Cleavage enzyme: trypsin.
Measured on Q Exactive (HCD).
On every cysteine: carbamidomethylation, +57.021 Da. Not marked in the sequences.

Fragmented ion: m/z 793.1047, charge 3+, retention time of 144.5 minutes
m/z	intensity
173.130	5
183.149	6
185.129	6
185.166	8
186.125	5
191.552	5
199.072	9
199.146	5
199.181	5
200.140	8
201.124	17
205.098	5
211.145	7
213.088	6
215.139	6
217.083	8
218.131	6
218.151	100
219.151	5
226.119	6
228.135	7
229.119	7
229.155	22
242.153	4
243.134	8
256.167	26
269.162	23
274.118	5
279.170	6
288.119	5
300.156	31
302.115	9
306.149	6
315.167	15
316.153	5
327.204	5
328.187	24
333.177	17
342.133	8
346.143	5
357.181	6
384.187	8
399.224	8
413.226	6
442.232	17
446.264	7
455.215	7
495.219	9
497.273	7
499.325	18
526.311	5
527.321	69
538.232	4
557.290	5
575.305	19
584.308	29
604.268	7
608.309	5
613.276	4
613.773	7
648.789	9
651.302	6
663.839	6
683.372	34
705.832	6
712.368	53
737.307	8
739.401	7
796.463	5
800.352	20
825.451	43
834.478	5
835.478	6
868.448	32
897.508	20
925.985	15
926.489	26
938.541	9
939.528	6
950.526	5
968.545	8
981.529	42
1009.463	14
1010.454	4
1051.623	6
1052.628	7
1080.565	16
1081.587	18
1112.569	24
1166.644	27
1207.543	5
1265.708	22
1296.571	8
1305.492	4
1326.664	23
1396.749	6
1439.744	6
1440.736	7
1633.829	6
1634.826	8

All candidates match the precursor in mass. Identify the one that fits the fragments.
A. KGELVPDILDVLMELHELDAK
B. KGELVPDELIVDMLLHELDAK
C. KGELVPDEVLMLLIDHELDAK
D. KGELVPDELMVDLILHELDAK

D, sequence KGELVPDELMVDLILHELDAK. b and y ions that find a matching peak: 13 for A, 18 for B, 13 for C and 25 for D.

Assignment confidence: high
Ions assigned: [(186.13, "b2"), (200.14, "y2-H2O"), (201.12, "y2-NH3"), (213.09, "int PD"), (215.14, "int EL-CO"), (218.15, "y2"), (229.12, "int DL"), (243.13, "int EL"), (300.16, "int GEL"), (315.17, "b3"), (316.15, "y3-NH3"), (328.19, "int VDL"), (333.18, "y3"), (342.13, "int PDE"), (346.14, "int MVD"), (399.22, "int GELV"), (413.23, "y7²⁺"), (446.26, "y4"), (455.22, "int PDEL"), (495.22, "int HELD"), (499.33, "a5"), (526.31, "y9²⁺"), (527.32, "b5"), (557.29, "y5-H2O"), (575.31, "y5"), (663.84, "b12²⁺"), (712.37, "y6"), (739.40, "b7"), (825.45, "y7"), (868.45, "b8"), (925.99, "y16²⁺"), (926.49, "y16²⁺+i"), (938.54, "y8"), (981.53, "b9"), (1051.62, "y9"), (1052.63, "y9+i"), (1080.57, "b19²⁺"), (1112.57, "b10"), (1166.64, "y10"), (1265.71, "y11"), (1326.66, "b12"), (1396.75, "y12"), (1439.74, "b13"), (1440.74, "b13+i")]